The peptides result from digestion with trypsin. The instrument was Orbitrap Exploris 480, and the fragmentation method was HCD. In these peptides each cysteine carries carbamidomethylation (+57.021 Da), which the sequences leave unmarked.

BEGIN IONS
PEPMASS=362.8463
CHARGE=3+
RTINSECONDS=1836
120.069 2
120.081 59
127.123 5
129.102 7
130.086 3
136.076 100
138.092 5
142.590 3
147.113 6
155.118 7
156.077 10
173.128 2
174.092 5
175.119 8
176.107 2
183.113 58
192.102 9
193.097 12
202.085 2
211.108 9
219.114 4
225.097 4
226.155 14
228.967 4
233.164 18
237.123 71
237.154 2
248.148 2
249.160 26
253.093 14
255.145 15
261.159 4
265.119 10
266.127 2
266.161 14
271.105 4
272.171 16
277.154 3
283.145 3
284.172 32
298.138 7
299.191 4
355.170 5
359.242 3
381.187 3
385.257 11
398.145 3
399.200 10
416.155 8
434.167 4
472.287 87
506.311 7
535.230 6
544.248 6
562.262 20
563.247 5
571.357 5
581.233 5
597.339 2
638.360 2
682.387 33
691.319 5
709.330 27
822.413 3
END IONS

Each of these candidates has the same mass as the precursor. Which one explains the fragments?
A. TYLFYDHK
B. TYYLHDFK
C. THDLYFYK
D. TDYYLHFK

A, which is TYLFYDHK. Matched fragment ions of the b and y series: 9 for A, 3 for B, 1 for C and 1 for D.

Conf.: 0.99
Fragment ions: 136.08 = imm(Y); 237.12 = a2; 120.08 = imm(F); 284.17 = y2; 709.33 = y5; 249.16 = internal YL-CO; 562.26 = y4; 233.16 = internal LF-CO; 266.16 = y2-H2O; 253.09 = internal DH; 399.20 = y3; 265.12 = b2; 416.16 = internal YDH; 129.10 = y1-H2O; 147.11 = y1; 544.25 = y4-H2O; 355.17 = y5++; 691.32 = y5-H2O; 225.10 = internal DH-CO; 261.16 = internal LF; 277.15 = internal YL; 381.19 = y3-H2O; 822.41 = y6; 130.09 = y1-NH3; 142.59 = y2++